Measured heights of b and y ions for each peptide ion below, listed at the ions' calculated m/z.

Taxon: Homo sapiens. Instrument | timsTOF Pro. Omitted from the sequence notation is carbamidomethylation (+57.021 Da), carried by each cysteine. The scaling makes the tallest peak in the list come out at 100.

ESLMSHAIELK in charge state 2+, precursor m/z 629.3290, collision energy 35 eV
```
260.197[54.1%] y2
461.206[100.0%] b4
502.324[66.5%] y4
548.238[39.0%] b5
573.361[86.3%] y5
685.297[56.8%] b6
710.420[66.5%] y6
756.334[50.7%] b7
797.452[87.0%] y7
869.419[52.1%] b8
928.492[82.9%] y8
998.461[55.5%] b9
1041.576[56.8%] y9
1128.608[50.7%] y10
```

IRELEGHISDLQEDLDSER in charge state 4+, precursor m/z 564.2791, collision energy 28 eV
```
304.162[47.6%] y2
391.194[85.6%] y3
418.225[38.9%] b7^2+
474.767[38.1%] b8^2+
506.221[62.6%] y4
518.283[69.0%] b9^2+
575.796[100.0%] b10^2+
619.305[24.9%] y5
632.338[43.0%] b11^2+
641.362[41.5%] b5
696.367[40.4%] b12^2+
698.383[22.3%] b6
734.332[23.4%] y6
760.889[38.9%] b13^2+
807.374[7.9%] y14^2+
818.402[37.0%] b14^2+
835.442[52.8%] b7
863.374[22.3%] y7
948.526[25.3%] b8
1150.585[8.7%] b10
```

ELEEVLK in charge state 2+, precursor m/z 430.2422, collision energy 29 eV
```
243.134[100.0%] b2
260.197[60.3%] y2
359.265[48.1%] y3
372.177[66.0%] b3
488.308[39.7%] y4
617.350[52.6%] y5
730.435[40.4%] y6
```

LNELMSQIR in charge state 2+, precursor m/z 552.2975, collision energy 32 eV
```
228.134[12.6%] b2
357.177[76.4%] b3
470.261[67.0%] b4
503.294[25.1%] y4
634.334[60.2%] y5
747.418[100.0%] y6
876.461[42.9%] y7
990.504[68.1%] y8
```

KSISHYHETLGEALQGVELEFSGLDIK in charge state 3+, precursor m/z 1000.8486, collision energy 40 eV
```
375.224[46.1%] y3
488.308[32.6%] y4
545.329[55.4%] y5
553.309[46.6%] b5
598.807[58.5%] b10^2+
627.317[64.7%] b11^2+
632.361[87.1%] y6
691.839[49.2%] b12^2+
716.373[10.9%] b6
717.877[39.9%] y13^2+
727.357[57.0%] b13^2+
779.430[29.5%] y7
783.899[22.8%] b14^2+
809.938[50.2%] y15^2+
847.928[100.0%] b15^2+
853.432[10.9%] b7
876.439[52.3%] b16^2+
908.472[37.3%] y8
925.973[90.7%] b17^2+
990.495[42.5%] b18^2+
1021.556[39.9%] y9
1083.522[32.1%] b9
1111.558[47.1%] b20^2+
1143.087[35.2%] y21^2+
1150.599[48.2%] y10
1185.092[72.6%] b21^2+
1224.618[45.1%] y22^2+
1228.608[22.8%] b22^2+
1249.667[23.8%] y11
1253.627[43.0%] b11
1306.689[22.3%] y12
1434.747[25.4%] y13
1436.722[42.0%] y26^2+
1453.707[61.1%] b13
```

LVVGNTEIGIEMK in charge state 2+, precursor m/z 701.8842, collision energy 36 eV
```
278.153[46.4%] y2
312.228[46.8%] b3
369.250[32.0%] b4
577.301[82.0%] y5
690.385[25.6%] y6
819.428[53.6%] y7
920.476[28.8%] y8
1034.519[17.6%] y9
1091.540[100.0%] y10
1190.609[40.4%] y11
```

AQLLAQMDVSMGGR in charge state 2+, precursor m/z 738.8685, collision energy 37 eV
```
313.187[58.8%] b3
420.202[48.0%] y4
426.271[68.3%] b4
497.308[43.2%] b5
507.234[79.7%] y5
606.303[60.8%] y6
721.330[70.9%] y7
852.370[68.3%] y8
970.503[25.7%] b9
980.429[8.8%] y9
1051.466[64.8%] y10
1164.550[100.0%] y11
1277.634[29.1%] y12
```

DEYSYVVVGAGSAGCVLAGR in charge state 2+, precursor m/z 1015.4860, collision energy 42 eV
```
245.077[80.4%] b2
408.140[80.4%] b3
515.330[44.8%] y5
658.235[81.3%] b5
732.382[28.0%] y7
757.304[69.1%] b6
803.419[61.7%] y8
856.372[58.9%] b7
890.451[47.7%] y9
947.473[65.4%] y10
955.441[79.4%] b8
1012.462[28.0%] b9
1018.510[75.7%] y11
1075.531[100.0%] y12
1174.600[78.5%] y13
1273.668[47.7%] y14
```

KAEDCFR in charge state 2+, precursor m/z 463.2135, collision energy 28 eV
```
482.218[76.3%] y3
597.245[77.3%] y4
604.240[88.7%] b5
726.288[56.7%] y5
797.325[100.0%] y6
```

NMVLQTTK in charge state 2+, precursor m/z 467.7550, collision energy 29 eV
```
246.091[26.0%] b2
248.160[5.0%] y2
345.159[24.2%] b3
349.208[17.6%] y3
458.243[19.2%] b4
477.267[12.4%] y4
590.351[100.0%] y5
689.419[82.8%] y6
820.460[15.9%] y7
```

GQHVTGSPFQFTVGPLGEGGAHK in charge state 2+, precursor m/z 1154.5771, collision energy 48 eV
```
523.262[79.5%] b5
667.316[79.5%] b7
865.453[100.0%] y9
911.437[85.9%] b9
922.474[82.0%] y10
1021.543[94.9%] y11
1039.496[62.8%] b10
```

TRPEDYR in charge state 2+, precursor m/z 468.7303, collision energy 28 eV
```
258.156[61.0%] b2
338.182[88.5%] y2
453.209[42.8%] y3
484.251[61.0%] b4
599.278[48.9%] b5
679.305[100.0%] y5
762.342[50.0%] b6
```

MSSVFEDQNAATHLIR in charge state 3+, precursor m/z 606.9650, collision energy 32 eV
```
219.080[31.8%] b2
288.203[40.0%] y2
401.287[33.6%] y3
538.346[29.1%] y4
552.249[56.3%] b5
569.802[100.0%] y10^2+
634.323[60.9%] y11^2+
639.394[25.9%] y5
681.291[23.2%] b6
707.857[64.6%] y12^2+
710.431[65.0%] y6
781.468[52.3%] y7
796.318[28.6%] b7
800.908[53.2%] y14^2+
895.511[48.6%] y8
1023.569[33.2%] y9
1138.596[25.0%] y10
1267.639[28.2%] y11
```